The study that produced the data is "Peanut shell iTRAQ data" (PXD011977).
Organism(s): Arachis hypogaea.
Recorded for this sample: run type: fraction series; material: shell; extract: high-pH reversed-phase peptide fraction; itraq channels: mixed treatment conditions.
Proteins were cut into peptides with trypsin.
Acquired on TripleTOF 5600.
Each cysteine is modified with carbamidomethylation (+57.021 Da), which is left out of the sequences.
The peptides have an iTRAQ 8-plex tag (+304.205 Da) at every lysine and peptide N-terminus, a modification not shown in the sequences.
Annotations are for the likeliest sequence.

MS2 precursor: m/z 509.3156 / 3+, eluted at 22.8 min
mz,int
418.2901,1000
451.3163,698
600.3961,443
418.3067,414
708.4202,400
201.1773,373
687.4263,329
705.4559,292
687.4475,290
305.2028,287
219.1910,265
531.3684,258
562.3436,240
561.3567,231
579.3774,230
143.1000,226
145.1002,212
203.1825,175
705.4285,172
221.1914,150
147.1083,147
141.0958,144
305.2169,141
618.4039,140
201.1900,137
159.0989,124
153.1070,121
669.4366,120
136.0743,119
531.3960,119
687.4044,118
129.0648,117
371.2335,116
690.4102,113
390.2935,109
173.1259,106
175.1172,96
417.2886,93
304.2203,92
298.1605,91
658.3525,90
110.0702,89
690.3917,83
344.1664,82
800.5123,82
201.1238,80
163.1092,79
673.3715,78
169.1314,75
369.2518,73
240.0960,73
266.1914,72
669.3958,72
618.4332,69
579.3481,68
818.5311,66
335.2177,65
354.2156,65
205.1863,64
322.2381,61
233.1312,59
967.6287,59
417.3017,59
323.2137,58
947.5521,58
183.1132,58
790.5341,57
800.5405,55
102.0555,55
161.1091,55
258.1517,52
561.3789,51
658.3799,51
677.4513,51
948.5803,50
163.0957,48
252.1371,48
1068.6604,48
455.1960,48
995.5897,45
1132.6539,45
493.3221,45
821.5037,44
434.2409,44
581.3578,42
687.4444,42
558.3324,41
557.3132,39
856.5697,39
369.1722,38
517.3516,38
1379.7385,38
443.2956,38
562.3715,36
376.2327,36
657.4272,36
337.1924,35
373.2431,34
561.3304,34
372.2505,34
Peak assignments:
- 451.3163: y_1
- 579.3774: y_2
- 708.4202: y_3
- 821.5037: y_4
- 418.2901: b_1
- 618.4039: b_3
- 705.4559: b_4
- 818.5311: b_5
- 562.3436: y_2-NH3
- 690.4102: y_3-H2O
- 600.3961: b_3-H2O
- 687.4263: b_4-H2O
- 800.5123: b_5-H2O
- 677.4513: a_4
- 790.5341: a_5
- 102.0555: imm(E)
Top hit: IISSIEQK, moderate; alternatively ILSSIEQK, very weak
Mass alone cannot separate the I and L versions.
Neutral mass: 1524.925 Da